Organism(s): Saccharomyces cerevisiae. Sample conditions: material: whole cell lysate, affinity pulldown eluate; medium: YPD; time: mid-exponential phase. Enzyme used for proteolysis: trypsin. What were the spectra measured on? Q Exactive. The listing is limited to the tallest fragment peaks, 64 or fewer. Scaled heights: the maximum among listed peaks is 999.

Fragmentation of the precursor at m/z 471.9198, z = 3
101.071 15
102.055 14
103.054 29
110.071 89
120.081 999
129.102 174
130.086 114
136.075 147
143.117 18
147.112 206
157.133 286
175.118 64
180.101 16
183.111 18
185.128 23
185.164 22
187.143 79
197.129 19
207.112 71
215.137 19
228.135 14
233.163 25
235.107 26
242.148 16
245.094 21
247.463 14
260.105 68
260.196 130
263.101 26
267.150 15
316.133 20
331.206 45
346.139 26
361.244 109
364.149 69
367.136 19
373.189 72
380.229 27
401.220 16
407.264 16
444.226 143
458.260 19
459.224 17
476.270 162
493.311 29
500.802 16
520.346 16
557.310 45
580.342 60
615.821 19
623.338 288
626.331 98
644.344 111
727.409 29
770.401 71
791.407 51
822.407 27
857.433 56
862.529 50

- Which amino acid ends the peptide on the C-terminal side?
  Lysine (K)

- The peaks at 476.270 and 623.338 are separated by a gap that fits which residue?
  The residue matching the gap of 147.068 is phenylalanine (F), residue mass 147.068.

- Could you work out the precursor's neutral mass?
  By the relation M = (m/z − 1.00728) × 3, M is 1412.738 Da.

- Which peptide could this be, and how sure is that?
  {"KPM[Oxidation]ALSFFDTLK": "99%"}

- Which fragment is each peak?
  y1 at 147.112, y2 at 260.196, y3 at 361.244, y4 at 476.270, y5 at 623.338, y6 at 770.401, y7 at 857.433, b3 at 373.189, b4 at 444.226, b5 at 557.310, b6 at 644.344, b7 at 791.407, y1-H2O at 129.102, y1-NH3 at 130.086, y4-H2O at 458.260, b4-CH4SO at 380.229, b5-CH4SO at 493.311, b6-CH4SO at 580.342, b6-H2O at 626.331, b7-CH4SO at 727.409, AL-CO internal at 157.133, AL internal at 185.128, TL-CO internal at 187.143, TL-H2O internal at 197.129, SF-CO internal at 207.112, TL internal at 215.137, SF internal at 235.107, PM[Oxidation] internal at 245.094, FD internal at 263.101, PM[Oxidation]A internal at 316.133, FDT-H2O internal at 346.139, FDT internal at 364.149, imm(F) at 120.081

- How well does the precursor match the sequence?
  The calculated m/z comes out at 471.9197, for an error of +0.1 ppm.

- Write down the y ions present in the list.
  y1, y2, y3, y4, y5, y6 and y7.

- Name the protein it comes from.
  Methylthioribulose-1-phosphate dehydratase (MDE1, P47095), residues 146 to 157.

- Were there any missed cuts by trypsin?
  Missed cleavages: none.